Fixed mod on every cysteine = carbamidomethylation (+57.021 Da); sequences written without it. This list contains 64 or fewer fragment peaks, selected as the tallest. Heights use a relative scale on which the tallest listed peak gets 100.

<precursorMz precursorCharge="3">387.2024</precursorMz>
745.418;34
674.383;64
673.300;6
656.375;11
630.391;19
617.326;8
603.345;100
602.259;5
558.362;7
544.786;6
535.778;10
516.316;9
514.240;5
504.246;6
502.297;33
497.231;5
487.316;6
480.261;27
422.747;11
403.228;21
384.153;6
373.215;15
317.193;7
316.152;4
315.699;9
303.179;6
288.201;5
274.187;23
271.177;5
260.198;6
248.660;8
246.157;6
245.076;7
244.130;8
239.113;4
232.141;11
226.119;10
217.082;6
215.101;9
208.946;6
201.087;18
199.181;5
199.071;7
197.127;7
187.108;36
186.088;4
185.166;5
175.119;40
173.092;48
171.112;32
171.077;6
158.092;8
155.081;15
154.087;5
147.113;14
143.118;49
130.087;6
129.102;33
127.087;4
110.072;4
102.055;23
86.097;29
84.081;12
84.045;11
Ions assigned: 84.045 (imm(E-H2O)) | 84.081 (imm(K-NH3)) | 102.055 (imm(E)) | 158.092 (y1-NH3) | 173.092 (a2) | 175.119 (y1) | 201.087 (b2) | 274.187 (y2) | 315.699 (y5^2+) | 373.215 (y6^2+) | 403.228 (y3) | 422.747 (y7^2+) | 480.261 (y8^2+) | 502.297 (y4) | 535.778 (y9-H2O^2+) | 544.786 (y9^2+) | 630.391 (y5) | 745.418 (y6)
Ranking:
#1 AEDVDKVEVR: 0.99
Formula: C48H82N14O19
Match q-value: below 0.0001
Source protein: 4-hydroxy-3-methylbut-2-enyl diphosphate reductase (ispH, A0A9R0P5P7)
Location: 166-175
Taxon: Amycolatopsis mediterranei
Observed mass: 1158.585 Da

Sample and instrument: Species: Amycolatopsis mediterranei S699. Sample details: material: cells. Digestion protease: trypsin. These spectra were measured on Q Exactive.